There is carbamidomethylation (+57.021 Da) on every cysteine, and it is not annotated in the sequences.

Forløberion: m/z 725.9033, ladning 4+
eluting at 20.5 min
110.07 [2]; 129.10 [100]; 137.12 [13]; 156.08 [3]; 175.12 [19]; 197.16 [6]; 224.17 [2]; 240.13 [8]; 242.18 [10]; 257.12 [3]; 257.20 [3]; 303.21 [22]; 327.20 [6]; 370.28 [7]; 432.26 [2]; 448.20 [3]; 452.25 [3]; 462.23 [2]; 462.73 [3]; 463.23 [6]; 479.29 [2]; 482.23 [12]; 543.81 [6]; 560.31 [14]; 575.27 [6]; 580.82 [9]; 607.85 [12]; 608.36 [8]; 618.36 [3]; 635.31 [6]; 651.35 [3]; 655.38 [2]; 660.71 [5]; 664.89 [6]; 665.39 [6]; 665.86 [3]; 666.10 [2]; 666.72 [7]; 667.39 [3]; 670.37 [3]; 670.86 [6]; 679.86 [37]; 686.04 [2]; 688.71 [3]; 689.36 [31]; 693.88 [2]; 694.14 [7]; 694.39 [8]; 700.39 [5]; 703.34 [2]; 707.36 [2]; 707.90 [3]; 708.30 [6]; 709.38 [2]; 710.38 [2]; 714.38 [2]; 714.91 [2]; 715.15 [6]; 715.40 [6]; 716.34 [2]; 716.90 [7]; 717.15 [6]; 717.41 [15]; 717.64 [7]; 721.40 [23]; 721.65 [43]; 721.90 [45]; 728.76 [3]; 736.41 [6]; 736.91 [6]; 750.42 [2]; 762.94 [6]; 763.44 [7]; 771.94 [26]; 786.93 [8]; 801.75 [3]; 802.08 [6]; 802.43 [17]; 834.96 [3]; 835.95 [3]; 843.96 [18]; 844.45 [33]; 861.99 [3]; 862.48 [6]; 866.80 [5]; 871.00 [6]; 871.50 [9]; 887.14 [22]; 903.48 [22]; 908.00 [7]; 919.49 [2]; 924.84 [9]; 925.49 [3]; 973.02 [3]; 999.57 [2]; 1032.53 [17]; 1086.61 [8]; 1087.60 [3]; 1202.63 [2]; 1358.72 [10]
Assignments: y1 = 175.12, y2 = 303.21, y3 = 432.26, y4 = 560.31, y5 = 689.36, y6 = 802.43, y7 = 903.48, y7^2+ = 452.25, y8 = 1032.53, y9^2+ = 580.82, y11 = 1358.72, y11^2+ = 679.86, y12^2+ = 736.41, y13^2+ = 786.93, y14^2+ = 843.96, y15^2+ = 908.00, y20^3+ = 801.75, y21^3+ = 844.45, y22^3+ = 887.14, y23^3+ = 924.84, b2 = 242.18, b3 = 370.28, b8^2+ = 479.29, b9 = 1086.61, b9^2+ = 543.81, b10^2+ = 607.85, b11^2+ = 664.89, b12^2+ = 715.40, b13^2+ = 771.94, b15^2+ = 871.00, b17^2+ = 999.57, b17^3+ = 666.72, b18^3+ = 700.39, b22^3+ = 866.80, y11-H2O^2+ = 670.86, y14-H2O^2+ = 834.96, b2-H2O = 224.17, b13-H2O^2+ = 762.94, b13-NH3^2+ = 763.44, b15-H2O^2+ = 861.99, b15-NH3^2+ = 862.48, prec-H2O^4+ = 721.40, prec-NH3^4+ = 721.65, KK internal = 257.20, PTK internal = 327.20, PTKETI internal = 670.37, b11^2+ iso1 = 665.39, prec-NH3^4+ iso1 = 721.90, y12^2+ iso1 = 736.91, y20^3+ iso1 = 802.08, b15^2+ iso1 = 871.50
Putative peptide: KLKKTETQEKNTLPTKETIEQEKR (99%)
Modified residues: none | Formula: C124H218N36O43 | Monoisotopic mass: 2899.5978 Da | Mass error: -4.7 ppm | Bonds covered: 19 of 23 | Protein: Thymosin beta-10 (TMSB10, P63313) | Protein positions: 17-40 | Neutral mass: 2899.584 Da

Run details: Origin (species): Homo sapiens. Recorded for this sample: material: cell lysate; method: SILAC, Q Exactive; silac pair: MCF-10A vs MCF-7. Precursor fragmentation: HCD.